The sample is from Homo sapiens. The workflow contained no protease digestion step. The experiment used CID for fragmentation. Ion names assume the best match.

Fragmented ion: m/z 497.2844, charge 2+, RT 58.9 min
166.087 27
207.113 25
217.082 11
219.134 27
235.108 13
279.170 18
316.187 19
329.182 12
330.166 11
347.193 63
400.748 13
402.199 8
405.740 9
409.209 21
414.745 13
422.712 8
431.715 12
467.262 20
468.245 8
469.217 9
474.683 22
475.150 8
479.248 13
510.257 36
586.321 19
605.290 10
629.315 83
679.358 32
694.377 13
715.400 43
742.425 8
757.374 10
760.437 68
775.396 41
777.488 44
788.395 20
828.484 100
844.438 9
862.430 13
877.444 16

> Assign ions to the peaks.
y1 166.087
y2 279.170
y7 777.488
b2 217.082
b4 402.199
b7 715.400
b8 828.484
b8++ 414.745
b8-H2O++ 405.740

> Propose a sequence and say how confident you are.
- SEGKSILLF: 95%

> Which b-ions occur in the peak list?
b2, b4, b7 and b8.

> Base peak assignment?
m/z 828.484 corresponds to b8, i.e. the first 8 residues (SEGKSILL), charge 1+.